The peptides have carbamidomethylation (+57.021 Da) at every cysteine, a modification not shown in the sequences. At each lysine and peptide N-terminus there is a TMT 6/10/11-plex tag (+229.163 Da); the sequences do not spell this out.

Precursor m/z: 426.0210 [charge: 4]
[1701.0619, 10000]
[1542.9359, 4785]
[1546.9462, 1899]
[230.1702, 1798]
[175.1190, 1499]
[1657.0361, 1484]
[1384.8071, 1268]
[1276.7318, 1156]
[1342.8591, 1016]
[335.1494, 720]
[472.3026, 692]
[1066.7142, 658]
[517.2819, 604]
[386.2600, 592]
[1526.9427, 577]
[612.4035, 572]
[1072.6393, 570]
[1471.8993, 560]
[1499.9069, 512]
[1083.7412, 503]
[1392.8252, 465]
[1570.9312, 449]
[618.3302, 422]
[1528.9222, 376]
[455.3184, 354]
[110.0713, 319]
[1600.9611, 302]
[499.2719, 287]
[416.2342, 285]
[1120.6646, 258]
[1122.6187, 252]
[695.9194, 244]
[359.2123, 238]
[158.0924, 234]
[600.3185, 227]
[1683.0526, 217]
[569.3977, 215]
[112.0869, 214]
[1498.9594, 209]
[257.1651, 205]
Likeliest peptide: EGTTPKPKR [99%]
Chemical formula: C67[13C]12H136N17[15N]3O20
Precursor mass error: -0.3 ppm
Explained intensity: 53%
Bond coverage: 6 of 8
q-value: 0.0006
Species: Homo sapiens
Precursor neutral mass: 1700.055 Da
Residues whose order the peaks leave open: P5-K6, P7-K8
Fragment assignments:
175.1190: y1
1083.7412: y5
1342.8591: y8
359.2123: b1
416.2342: b2
517.2819: b3
618.3302: b4
1072.6393: b6
1526.9427: b8
158.0924: y1-NH3
612.4035: y3-NH3
1066.7142: y5-NH3
499.2719: b3-H2O
600.3185: b4-H2O
1498.9594: a8
1701.0619: parent
112.0869: imm R-NH3
230.1702: whole tag

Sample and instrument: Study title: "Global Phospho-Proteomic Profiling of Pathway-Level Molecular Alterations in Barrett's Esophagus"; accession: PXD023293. Sample organism: Homo sapiens. Sample details: material: esophageal biopsy; multiplexed: Barrett's esophagus, paired adjacent normal and non-Barrett's control biopsies. The proteins underwent trypsin digestion. Acquisition instrument: Q Exactive HF-X. Fragment peaks have been charge-reduced to 1+ wherever their charge could be determined.